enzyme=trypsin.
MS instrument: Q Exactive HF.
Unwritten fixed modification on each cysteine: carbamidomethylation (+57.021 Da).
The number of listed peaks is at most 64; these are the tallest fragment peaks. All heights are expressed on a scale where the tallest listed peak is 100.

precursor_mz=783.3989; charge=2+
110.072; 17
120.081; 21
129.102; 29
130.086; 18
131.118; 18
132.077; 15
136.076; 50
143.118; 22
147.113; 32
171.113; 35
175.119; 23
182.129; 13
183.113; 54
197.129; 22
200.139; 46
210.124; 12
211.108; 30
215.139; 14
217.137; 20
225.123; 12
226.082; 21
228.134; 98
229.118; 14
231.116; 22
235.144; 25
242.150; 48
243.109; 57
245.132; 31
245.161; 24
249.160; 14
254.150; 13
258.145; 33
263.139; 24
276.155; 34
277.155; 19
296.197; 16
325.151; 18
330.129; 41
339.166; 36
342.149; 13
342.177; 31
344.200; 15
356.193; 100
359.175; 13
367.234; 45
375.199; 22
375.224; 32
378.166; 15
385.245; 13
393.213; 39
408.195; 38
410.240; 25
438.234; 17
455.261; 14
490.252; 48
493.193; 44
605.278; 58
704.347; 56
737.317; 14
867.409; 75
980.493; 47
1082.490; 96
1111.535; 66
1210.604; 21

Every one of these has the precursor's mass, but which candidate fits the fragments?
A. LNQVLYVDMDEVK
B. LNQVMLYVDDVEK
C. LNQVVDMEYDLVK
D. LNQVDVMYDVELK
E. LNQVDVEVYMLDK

B - LNQVMLYVDDVEK.

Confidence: 99%
Ion assignments: {"129.102": "y1-H2O", "130.086": "y1-NH3", "136.076": "imm(Y)", "147.113": "y1", "200.139": "a2", "210.124": "b2-H2O", "211.108": "b2-NH3", "217.137": "internal ML-CO", "228.134": "b2", "229.118": "internal VE", "231.116": "internal VM", "235.144": "internal YV-CO", "243.109": "internal NQ", "245.132": "internal ML", "249.160": "internal LY-CO", "258.145": "y2-H2O", "263.139": "internal YV", "276.155": "y2", "277.155": "internal LY", "330.129": "internal VDD", "339.166": "b3-NH3", "342.177": "internal NQV", "344.200": "internal VML", "356.193": "b3", "359.175": "internal QVM", "375.224": "y3", "378.166": "internal YVD", "408.195": "internal MLY", "438.234": "b4-NH3", "455.261": "b4", "490.252": "y4", "493.193": "internal YVDD", "605.278": "y5", "704.347": "y6", "867.409": "y7", "980.493": "y8", "1111.535": "y9", "1210.604": "y10"}